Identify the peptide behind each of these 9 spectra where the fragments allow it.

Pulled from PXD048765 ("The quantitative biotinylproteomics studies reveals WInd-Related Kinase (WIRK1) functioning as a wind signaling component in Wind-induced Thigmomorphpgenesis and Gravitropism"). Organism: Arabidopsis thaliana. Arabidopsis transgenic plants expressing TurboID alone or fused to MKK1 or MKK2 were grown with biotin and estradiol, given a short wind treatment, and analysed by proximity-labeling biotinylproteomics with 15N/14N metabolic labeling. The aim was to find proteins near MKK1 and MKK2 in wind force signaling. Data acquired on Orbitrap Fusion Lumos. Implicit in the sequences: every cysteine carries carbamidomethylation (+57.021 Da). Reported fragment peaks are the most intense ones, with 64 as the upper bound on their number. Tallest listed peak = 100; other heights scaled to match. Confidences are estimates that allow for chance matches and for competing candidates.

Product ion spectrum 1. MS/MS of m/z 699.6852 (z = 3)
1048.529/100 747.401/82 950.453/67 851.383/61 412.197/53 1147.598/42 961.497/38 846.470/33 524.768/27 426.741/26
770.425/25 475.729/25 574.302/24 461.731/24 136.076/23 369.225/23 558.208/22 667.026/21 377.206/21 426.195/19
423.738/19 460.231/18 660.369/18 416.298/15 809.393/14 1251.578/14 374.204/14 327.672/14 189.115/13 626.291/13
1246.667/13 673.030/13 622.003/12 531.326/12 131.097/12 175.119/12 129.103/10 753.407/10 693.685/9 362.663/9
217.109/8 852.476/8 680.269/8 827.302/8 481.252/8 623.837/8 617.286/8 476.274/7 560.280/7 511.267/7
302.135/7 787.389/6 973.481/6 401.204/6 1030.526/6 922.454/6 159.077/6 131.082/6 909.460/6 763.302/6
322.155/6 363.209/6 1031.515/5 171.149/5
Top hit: YARS[Phospho]PPVVVSDVSEDKLR
Reliability: 99%
Modified residues: phosphorylation on S4; Elemental formula: C88H146N25O32P; Precursor neutral mass: 2096.034 Da
Peak labels: 175.119 is y1, 416.298 is y3, 531.326 is y4, 660.369 is y5, 747.401 is y6, 374.204 is y6 2+, 846.470 is y7, 423.738 is y7 2+, 961.497 is y8, 481.252 is y8 2+, 1048.529 is y9, 524.768 is y9 2+, 1147.598 is y10, 574.302 is y10 2+, 1246.667 is y11, 623.837 is y11 2+, 770.425 is y14 2+, 558.208 is b4, 851.383 is b7, 426.195 is b7 2+, 950.453 is b8, 475.729 is b8 2+, 1251.578 is b11, 626.291 is b11 2+, 1030.526 is y9-H2O, 460.231 is b4-H3PO4, 327.672 is b6-H3PO4 2+, 753.407 is b7-H3PO4, 377.206 is b7-H3PO4 2+, 852.476 is b8-H3PO4, 426.741 is b8-H3PO4 2+, 1031.515 is b9-H2O, 476.274 is b9-H3PO4 2+, 617.286 is b11-H2O 2+, 922.454 is a8, 667.026 is precursor-H3PO4 3+, 693.685 is precursor-H2O 3+, 302.135 is internal VSD, 401.204 is internal VVSD, 136.076 is Y immonium

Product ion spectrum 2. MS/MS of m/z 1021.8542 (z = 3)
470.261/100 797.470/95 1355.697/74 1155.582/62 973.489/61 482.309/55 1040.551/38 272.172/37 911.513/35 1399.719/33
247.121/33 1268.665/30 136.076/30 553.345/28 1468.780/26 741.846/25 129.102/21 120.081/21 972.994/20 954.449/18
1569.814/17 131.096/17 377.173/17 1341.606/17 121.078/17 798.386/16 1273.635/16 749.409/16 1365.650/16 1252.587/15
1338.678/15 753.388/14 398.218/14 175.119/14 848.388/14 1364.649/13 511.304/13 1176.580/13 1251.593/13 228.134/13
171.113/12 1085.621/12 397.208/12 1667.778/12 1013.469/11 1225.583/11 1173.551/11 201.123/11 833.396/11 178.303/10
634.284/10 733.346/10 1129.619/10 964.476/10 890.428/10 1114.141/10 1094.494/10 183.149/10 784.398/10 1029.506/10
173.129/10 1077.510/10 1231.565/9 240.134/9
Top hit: LGSSSS[Phospho]VSLDKNINLLSLDENPFAPIPR
Reliability: 25%
Alternatives: LGSSSSVS[Phospho]LDKNINLLSLDENPFAPIPR (confidence 20%); LGSSS[Phospho]SVSLDKNINLLSLDENPFAPIPR (confidence 20%); LGS[Phospho]SSSVSLDKNINLLSLDENPFAPIPR (confidence 15%); something else (confidence 20%)
These differ only in where the modification sits.
Precursor neutral mass: 3062.541 Da
Peak labels (top candidate): 175.119 is y1, 272.172 is y2, 482.309 is y4, 553.345 is y5, 797.470 is y7, 911.513 is y8, 1040.551 is y9, 1155.582 is y10, 1268.665 is y11, 1355.697 is y12, 1468.780 is y13, 171.113 is b2, 741.846 is b14 2+, 798.386 is b15 2+, 1338.678 is y12-NH3, 240.134 is b3-H2O, 173.129 is internal SL-CO, 201.123 is internal SL, 228.134 is internal NI, 120.081 is F immonium

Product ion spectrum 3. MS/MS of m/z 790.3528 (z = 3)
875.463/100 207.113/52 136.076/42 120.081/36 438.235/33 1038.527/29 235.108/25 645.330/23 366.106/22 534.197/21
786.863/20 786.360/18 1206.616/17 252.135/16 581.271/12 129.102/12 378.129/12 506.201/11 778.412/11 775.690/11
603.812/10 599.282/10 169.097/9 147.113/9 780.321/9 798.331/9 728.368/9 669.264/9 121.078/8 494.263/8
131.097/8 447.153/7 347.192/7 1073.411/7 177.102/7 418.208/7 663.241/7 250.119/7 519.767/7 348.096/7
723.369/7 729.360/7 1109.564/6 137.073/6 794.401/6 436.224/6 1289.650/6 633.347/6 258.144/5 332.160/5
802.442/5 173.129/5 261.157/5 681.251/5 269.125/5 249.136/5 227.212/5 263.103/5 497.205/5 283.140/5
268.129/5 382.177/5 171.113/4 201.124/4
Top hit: SFFDDSVPST[Phospho]PAYPGNLFAEK
Reliability: 95%
Modified residues: phosphorylation on T10; Elemental formula: C106H150N23O37P; Precursor neutral mass: 2368.037 Da
Peak labels: 147.113 is y1, 347.192 is y3, 494.263 is y4, 778.412 is y7, 875.463 is y8, 438.235 is y8 2+, 1038.527 is y9, 519.767 is y9 2+, 1109.564 is y10, 1206.616 is y11, 603.812 is y11 2+, 786.360 is y14 2+, 235.108 is b2, 382.177 is b3, 497.205 is b4, 798.331 is b7, 129.102 is y1-H2O, 258.144 is y2-H2O, 1289.650 is y12-H3PO4, 645.330 is y12-H3PO4 2+, 681.251 is b6-H2O, 780.321 is b7-H2O, 207.113 is a2, 169.097 is internal PA, 261.157 is internal LF, 263.103 is internal FD, 269.125 is internal PGN, 332.160 is internal PAY, 348.096 is internal PST[Phospho]-H2O, 366.106 is internal PST[Phospho], 378.129 is internal FDD, 534.197 is internal PST[Phospho]PA, 120.081 is F immonium, 136.076 is Y immonium, 786.863 is y14 2+ isotope

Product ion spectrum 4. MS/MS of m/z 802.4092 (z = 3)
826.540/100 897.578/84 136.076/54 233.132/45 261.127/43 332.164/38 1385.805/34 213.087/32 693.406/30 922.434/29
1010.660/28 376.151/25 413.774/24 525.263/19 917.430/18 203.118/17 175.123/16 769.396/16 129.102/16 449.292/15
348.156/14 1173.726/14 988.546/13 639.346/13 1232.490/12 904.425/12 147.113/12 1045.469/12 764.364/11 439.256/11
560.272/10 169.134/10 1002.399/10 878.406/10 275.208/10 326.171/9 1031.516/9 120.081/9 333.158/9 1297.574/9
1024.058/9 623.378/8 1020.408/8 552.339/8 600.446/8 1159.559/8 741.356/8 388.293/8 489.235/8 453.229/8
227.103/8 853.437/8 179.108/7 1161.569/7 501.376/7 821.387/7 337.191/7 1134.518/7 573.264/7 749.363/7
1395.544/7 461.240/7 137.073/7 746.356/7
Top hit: M[Oxidation]LAYS[Phospho]TVGTPDYIAPEVLLKK
Reliability: 45%
Alternatives: M[Oxidation]LAYST[Phospho]VGTPDYIAPEVLLKK (confidence 40%); M[Oxidation]LAYSTVGT[Phospho]PDYIAPEVLLKK (confidence 10%)
These differ only in where the modification sits.
Precursor neutral mass: 2404.206 Da
Peak labels (top candidate): 147.113 is y1, 275.208 is y2, 388.293 is y3, 501.376 is y4, 600.446 is y5, 826.540 is y7, 413.774 is y7 2+, 897.578 is y8, 449.292 is y8 2+, 1010.660 is y9, 1173.726 is y10, 1385.805 is y12, 693.406 is y12 2+, 261.127 is b2, 332.164 is b3, 1020.408 is b9, 1232.490 is b11, 1395.544 is b12, 129.102 is y1-H2O, 988.546 is y18-H3PO4 2+, 1024.058 is y19-H3PO4 2+, 764.364 is b7-H3PO4, 821.387 is b8-H3PO4, 922.434 is b9-H3PO4, 1002.399 is b9-H2O, 1134.518 is b11-H3PO4, 1297.574 is b12-H3PO4, 233.132 is a2, 213.087 is internal PD, 227.103 is internal PE, 326.171 is internal PEV, 376.151 is internal PDY, 439.256 is internal PEVL, 489.235 is internal PDYI, 552.339 is internal PEVLL, 560.272 is internal PDYIA, 136.076 is Y immonium

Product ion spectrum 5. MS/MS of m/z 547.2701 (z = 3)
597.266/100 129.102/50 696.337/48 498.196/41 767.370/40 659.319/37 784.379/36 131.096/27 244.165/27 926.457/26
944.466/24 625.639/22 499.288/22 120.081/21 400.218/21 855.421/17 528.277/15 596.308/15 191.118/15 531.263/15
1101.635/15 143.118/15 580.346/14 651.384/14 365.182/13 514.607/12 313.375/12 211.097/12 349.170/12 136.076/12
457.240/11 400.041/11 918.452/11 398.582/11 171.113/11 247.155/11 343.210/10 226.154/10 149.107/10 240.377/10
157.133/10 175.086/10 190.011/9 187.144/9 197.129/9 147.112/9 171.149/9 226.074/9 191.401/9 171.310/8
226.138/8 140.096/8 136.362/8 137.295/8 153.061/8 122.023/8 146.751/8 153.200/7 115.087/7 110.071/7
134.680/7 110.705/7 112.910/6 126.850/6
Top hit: unknown
Precursor neutral mass: 1638.788 Da

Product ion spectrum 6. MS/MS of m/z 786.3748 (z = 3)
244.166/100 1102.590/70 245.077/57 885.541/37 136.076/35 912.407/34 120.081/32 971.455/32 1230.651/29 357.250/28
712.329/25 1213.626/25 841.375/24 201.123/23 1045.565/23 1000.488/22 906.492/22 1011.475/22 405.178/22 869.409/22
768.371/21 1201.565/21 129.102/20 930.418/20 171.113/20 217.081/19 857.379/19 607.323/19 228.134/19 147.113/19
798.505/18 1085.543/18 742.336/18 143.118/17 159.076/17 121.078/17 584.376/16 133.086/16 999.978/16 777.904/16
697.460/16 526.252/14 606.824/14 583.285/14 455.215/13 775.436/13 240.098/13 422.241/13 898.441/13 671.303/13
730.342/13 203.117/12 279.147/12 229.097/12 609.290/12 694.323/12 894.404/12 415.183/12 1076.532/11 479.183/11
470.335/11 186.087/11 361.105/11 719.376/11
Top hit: TS[Phospho]SFPDIEAVQGCSTLNLLPK
Reliability: 35%
Alternatives: TSS[Phospho]FPDIEAVQGCSTLNLLPK (confidence 35%); T[Phospho]SSFPDIEAVQGCSTLNLLPK (confidence 30%)
These differ only in where the modification sits.
Precursor neutral mass: 2356.103 Da
Peak labels (top candidate): 147.113 is y1, 244.166 is y2, 357.250 is y3, 470.335 is y4, 584.376 is y5, 697.460 is y6, 798.505 is y7, 885.541 is y8, 1045.565 is y9, 1102.590 is y10, 1230.651 is y11, 129.102 is y1-H2O, 1213.626 is y11-NH3, 606.824 is y11-H2O 2+, 405.178 is b4-H3PO4, 730.342 is b7-H3PO4, 930.418 is b9-H3PO4, 455.215 is internal PDIE, 526.252 is internal PDIEA, 120.081 is F immonium, 607.323 is y11-H2O 2+ isotope

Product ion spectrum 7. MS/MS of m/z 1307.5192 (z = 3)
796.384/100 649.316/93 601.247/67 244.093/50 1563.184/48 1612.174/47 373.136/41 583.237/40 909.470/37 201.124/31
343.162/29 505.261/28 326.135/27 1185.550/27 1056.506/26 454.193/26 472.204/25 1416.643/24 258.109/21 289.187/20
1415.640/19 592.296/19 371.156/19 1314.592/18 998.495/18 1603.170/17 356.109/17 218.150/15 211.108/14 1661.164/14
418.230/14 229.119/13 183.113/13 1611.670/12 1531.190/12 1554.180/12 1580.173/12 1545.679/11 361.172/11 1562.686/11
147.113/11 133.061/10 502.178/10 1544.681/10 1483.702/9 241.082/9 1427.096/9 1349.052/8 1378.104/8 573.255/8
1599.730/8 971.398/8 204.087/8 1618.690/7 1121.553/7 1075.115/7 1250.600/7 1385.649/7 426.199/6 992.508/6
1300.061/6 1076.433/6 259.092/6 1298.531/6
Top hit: EVDQEPSGEGVTRVDGS[Phospho]ES[Phospho]EEETEEM[Oxidation]IFGSSEAAK
Reliability: 55%
Alternatives: EVDQEPSGEGVT[Phospho]RVDGSES[Phospho]EEETEEM[Oxidation]IFGSSEAAK (confidence 20%); EVDQEPSGEGVT[Phospho]RVDGS[Phospho]ESEEETEEM[Oxidation]IFGSSEAAK (confidence 15%)
These differ only in where the modification sits.
Precursor neutral mass: 3919.536 Da
Peak labels (top candidate): 147.113 is y1, 218.150 is y2, 289.187 is y3, 418.230 is y4, 505.261 is y5, 592.296 is y6, 649.316 is y7, 796.384 is y8, 909.470 is y9, 1056.506 is y10, 1185.550 is y11, 1314.592 is y12, 1415.640 is y13, 1544.681 is y14, 229.119 is b2, 472.204 is b4, 601.247 is b5, 971.398 is b9, 1483.702 is b14, 992.508 is y10-CH4SO, 1121.553 is y11-CH4SO, 1250.600 is y12-CH4SO, 1611.670 is y30-H3PO4 2+, 211.108 is b2-H2O, 326.135 is b3-H2O, 454.193 is b4-H2O, 583.237 is b5-H2O, 201.124 is a2, 573.255 is a5, 241.082 is internal EE-H2O, 244.093 is internal DQ, 258.109 is internal QE, 259.092 is internal EE, 343.162 is internal VDQ, 371.156 is internal EPSG, 373.136 is internal DQE, 1416.643 is y13 isotope, 1545.679 is y14 isotope

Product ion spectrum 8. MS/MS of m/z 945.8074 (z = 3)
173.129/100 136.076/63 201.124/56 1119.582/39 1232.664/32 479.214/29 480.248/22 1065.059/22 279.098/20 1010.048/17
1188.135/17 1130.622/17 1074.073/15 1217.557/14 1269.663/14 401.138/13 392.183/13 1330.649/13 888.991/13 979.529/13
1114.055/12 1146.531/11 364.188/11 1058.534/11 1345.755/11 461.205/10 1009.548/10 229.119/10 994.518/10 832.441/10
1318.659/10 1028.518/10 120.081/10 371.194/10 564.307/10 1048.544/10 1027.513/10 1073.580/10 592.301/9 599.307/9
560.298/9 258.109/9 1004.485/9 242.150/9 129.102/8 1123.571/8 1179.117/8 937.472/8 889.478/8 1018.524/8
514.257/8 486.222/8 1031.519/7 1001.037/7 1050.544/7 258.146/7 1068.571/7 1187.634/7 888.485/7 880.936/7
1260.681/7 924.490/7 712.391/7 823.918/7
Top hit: SLYDLQELLDTTIIAS[Phospho]SGNLKGFEK
Reliability: 95%
Modified residues: phosphorylation on S16; Elemental formula: C123H200N29O45P; Precursor neutral mass: 2834.400 Da
Peak labels: 480.248 is y4, 979.529 is y9, 1146.531 is y10, 1217.557 is y11, 1330.649 is y12, 880.936 is y16 2+, 937.472 is y17 2+, 1058.534 is y19 2+, 1179.117 is y21 2+, 201.124 is b2, 364.188 is b3, 479.214 is b4, 592.301 is b5, 129.102 is y1-H2O, 258.146 is y2-H2O, 1048.544 is y10-H3PO4, 1119.582 is y11-H3PO4, 560.298 is y11-H3PO4 2+, 1232.664 is y12-H3PO4, 1345.755 is y13-H3PO4, 888.485 is y17-H3PO4 2+, 1009.548 is y19-H3PO4 2+, 1073.580 is y20-H3PO4 2+, 1114.055 is y20-NH3 2+, 1187.634 is y22-H3PO4 2+, 461.205 is b4-H2O, 173.129 is a2, 564.307 is a5, 229.119 is internal DL, 242.150 is internal LQ, 258.109 is internal QE, 279.098 is internal YD, 371.194 is internal LQE, 392.183 is internal LYD, 486.222 is internal DLQE, 120.081 is F immonium, 136.076 is Y immonium, 888.991 is y17-H3PO4 2+ isotope, 889.478 is y17-H3PO4 2+ 2nd isotope, 1010.048 is y19-H3PO4 2+ isotope, 1074.073 is y20-H3PO4 2+ isotope, 1188.135 is y22-H3PO4 2+ isotope

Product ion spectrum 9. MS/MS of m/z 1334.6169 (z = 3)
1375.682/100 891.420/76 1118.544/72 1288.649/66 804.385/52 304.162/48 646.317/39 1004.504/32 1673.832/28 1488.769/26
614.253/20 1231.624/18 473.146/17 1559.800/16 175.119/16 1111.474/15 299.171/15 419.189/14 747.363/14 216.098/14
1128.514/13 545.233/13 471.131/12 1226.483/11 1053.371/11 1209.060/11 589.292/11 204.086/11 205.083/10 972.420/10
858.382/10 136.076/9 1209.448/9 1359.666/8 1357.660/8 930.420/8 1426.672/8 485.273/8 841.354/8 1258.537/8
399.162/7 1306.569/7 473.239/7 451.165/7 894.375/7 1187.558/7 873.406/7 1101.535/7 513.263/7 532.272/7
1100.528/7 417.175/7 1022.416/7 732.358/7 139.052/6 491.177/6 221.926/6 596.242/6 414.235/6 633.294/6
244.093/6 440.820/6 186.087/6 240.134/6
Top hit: NTSNQS[Phospho]PFNGVTSGLNESSDLVNALSGLNLSGTGGLDER
Reliability: 98%
Modified residues: phosphorylation on S6; Elemental formula: C161H262N49O68P; Precursor neutral mass: 4000.829 Da
Peak labels: 175.119 is y1, 304.162 is y2, 419.189 is y3, 532.272 is y4, 589.292 is y5, 646.317 is y6, 747.363 is y7, 804.385 is y8, 891.420 is y9, 1004.504 is y10, 1118.544 is y11, 1231.624 is y12, 1288.649 is y13, 1375.682 is y14, 1488.769 is y15, 1559.800 is y16, 1673.832 is y17, 216.098 is b2, 417.175 is b4, 545.233 is b5, 1226.483 is b11, 873.406 is y9-H2O, 1100.528 is y11-H2O, 1357.660 is y14-H2O, 399.162 is b4-H2O, 614.253 is b6-H3PO4, 858.382 is b8-H3PO4, 972.420 is b9-H3PO4, 1053.371 is b9-NH3, 1128.514 is b11-H3PO4, 1209.448 is b11-NH3, 186.087 is internal NA, 244.093 is internal NE, 299.171 is internal NAL, 1101.535 is y11-H2O isotope